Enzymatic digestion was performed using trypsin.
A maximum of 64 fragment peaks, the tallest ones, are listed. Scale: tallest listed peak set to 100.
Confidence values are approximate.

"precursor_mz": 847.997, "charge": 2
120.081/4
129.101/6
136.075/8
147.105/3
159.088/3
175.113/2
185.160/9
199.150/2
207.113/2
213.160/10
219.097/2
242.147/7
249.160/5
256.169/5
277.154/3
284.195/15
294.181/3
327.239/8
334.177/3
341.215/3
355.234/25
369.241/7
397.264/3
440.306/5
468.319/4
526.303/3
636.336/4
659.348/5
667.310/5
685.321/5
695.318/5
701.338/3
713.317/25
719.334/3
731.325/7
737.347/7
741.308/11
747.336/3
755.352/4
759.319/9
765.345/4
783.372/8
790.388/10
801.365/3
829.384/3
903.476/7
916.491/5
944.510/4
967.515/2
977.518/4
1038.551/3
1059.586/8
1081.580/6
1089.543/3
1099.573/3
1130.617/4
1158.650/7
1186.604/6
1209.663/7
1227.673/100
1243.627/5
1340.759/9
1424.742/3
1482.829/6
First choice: IVAALPTIQYVLEHK
Confidence in the match: 99%
Modified residues: none | Monoisotopic mass: 1693.9767 Da | Bonds covered: 7 of 14 | Residues whose order the peaks leave open: I1-V2, T7-I8, Q9-V11, L12-K15
Matched peaks: 129.101 (y1-H2O); 136.075 (imm Y); 213.160 (b2); 284.195 (b3); 327.239 (a4); 355.234 (b4); 468.319 (b5); 526.303 (y4); 916.491 (y7); 1130.617 (y9); 1209.663 (y10-H2O); 1227.673 (y10); 1340.759 (y11); 1482.829 (y13)